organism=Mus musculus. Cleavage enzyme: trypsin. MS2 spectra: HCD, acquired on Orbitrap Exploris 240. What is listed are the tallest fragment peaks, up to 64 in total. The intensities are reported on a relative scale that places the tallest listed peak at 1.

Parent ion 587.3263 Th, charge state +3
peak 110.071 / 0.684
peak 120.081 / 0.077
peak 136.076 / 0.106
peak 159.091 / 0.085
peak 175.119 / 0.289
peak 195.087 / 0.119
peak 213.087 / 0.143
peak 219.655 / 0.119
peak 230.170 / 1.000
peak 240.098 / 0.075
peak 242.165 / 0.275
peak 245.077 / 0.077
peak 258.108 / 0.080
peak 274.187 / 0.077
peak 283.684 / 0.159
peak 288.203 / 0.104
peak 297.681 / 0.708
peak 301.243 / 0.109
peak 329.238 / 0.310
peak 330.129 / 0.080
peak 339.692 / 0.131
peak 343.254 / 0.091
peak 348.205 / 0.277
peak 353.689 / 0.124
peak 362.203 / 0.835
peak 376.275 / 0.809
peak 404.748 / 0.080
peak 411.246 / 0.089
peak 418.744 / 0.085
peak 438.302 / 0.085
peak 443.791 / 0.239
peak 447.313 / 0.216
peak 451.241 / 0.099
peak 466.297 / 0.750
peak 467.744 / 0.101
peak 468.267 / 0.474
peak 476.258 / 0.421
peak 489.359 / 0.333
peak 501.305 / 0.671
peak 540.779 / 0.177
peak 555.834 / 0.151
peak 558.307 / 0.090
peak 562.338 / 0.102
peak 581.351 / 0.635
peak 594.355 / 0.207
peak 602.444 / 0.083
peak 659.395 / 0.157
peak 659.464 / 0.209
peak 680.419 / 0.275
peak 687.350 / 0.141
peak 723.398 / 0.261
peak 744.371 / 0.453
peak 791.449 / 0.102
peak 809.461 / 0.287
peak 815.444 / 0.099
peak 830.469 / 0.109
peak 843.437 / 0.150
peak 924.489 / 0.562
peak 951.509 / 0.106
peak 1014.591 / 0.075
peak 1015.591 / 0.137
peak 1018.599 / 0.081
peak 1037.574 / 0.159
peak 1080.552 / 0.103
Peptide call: [+229.1629]-VHQEIDEVIGHVR
Confidence: 99%
Runners-up: none
Elemental formula: C74[13C]4H127N22[15N]O23 | Theoretical neutral mass: 1758.9580 Da | Mass error: -0.5 ppm | Matched intensity: 61% | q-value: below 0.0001 | Source protein: Cytochrome P450 2D26 (Cyp2d26, Q8CIM7) | Protein positions: 334-346 | Organism: Mus musculus
Assignments: 110.071 (H immonium) | 175.119 (y1) | 195.087 (int GH) | 230.170 (tag ion) | 240.098 (int QE-H2O) | 245.077 (int DE) | 258.108 (int QE) | 274.187 (y2) | 297.681 (b3 2+) | 301.243 (a1) | 329.238 (b1) | 353.689 (b4-NH3 2+) | 362.203 (b4 2+) | 411.246 (y3) | 418.744 (b5 2+) | 438.302 (a2) | 451.241 (y4-NH3) | 466.297 (b2) | 467.744 (b6-NH3 2+) | 468.267 (y4) | 476.258 (b6 2+) | 540.779 (b7 2+) | 581.351 (y5) | 594.355 (b3) | 680.419 (y6) | 723.398 (b4) | 791.449 (y7-H2O) | 809.461 (y7) | 924.489 (y8) | 951.509 (b6) | 1037.574 (y9) | 1080.552 (b7)